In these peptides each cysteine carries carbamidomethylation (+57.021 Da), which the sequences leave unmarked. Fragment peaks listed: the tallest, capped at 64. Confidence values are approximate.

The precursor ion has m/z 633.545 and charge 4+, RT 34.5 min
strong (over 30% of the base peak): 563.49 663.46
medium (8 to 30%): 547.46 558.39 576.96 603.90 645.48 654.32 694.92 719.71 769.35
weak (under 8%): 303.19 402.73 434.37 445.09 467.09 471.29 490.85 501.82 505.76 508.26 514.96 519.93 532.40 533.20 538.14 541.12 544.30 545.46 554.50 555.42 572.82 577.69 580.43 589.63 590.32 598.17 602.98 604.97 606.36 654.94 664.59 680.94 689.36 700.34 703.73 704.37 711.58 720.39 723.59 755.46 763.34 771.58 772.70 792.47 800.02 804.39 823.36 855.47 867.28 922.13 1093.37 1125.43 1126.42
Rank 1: LLHGHMDECLTVPSGEHGEEQR - secure, 99%
PTMs: only the fixed ones | Molecular formula: C104H163N33O37S2 | Monoisotopic mass: 2530.1329 Da | Explained intensity: 69% | Protein match: Ryanodine receptor 2 (Ryr2, E9Q401) | Protein's organism: Mus musculus
Peak annotations: [(563.49, "y10^2"), (663.46, "y12^2"), (603.90, "b10^2 or y11-H2O^2"), (547.46, "b9^2"), (694.92, "b12-H2O^2 or b19-H2O^3"), (769.35, "y20^3"), (576.96, "y15^3"), (654.32, "b11^2 or y12-H2O^2"), (719.71, "y13^2"), (645.48, "b11-H2O^2"), (558.39, "b5"), (1125.43, "y10"), (922.13, "y16^2"), (303.19, "y2"), (471.29, "y8^2"), (1093.37, "b9"), (804.39, "b7"), (755.46, "y6"), (1126.42, "y10 iso1")]

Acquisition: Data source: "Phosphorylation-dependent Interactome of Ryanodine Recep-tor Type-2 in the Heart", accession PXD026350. The sample was sourced from Mus musculus. The peptides result from digestion with trypsin. Tandem mass spectra were obtained on LTQ Orbitrap Discovery by means of CID fragmentation. Fragment tolerance: 0.5 m/z.